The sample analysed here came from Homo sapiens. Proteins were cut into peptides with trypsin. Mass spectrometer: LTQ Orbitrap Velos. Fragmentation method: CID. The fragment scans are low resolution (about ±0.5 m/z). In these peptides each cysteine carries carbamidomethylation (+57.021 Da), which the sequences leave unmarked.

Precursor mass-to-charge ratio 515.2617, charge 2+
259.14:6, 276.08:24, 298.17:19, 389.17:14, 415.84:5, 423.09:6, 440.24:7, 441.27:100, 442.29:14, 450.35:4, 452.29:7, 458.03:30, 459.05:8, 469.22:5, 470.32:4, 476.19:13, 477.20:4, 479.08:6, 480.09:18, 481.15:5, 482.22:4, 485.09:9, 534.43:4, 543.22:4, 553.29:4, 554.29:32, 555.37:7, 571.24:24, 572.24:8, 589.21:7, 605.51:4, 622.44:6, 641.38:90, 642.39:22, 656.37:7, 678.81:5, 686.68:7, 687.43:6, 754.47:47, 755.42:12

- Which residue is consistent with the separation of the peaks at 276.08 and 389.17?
  Measured gap 113.09 versus residue mass 113.08: a match to leucine or isoleucine (L/I).

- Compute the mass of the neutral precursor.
  A neutral mass of 1028.509 Da follows from (m/z − 1.00728) × 2.

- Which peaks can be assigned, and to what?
  441.27,y3
641.38,y5
754.47,y6
554.29,y4
458.03,y7(2+)
276.08,b2
571.24,b5-H2O
642.39,y5 iso1
442.29,y3 iso1
389.17,b3
476.19,b4
755.42,y6 iso1
572.24,b5-H2O iso1
555.37,y4 iso1
589.21,b5
477.20,b4 iso1

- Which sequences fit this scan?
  {"DCLSIPYR(+6)": 0.99}

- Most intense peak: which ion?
  m/z 441.27 is y3: the last 3 residues (PYR), charge 1+.

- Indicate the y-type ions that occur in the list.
  y3, y4, y5, y6 and y7.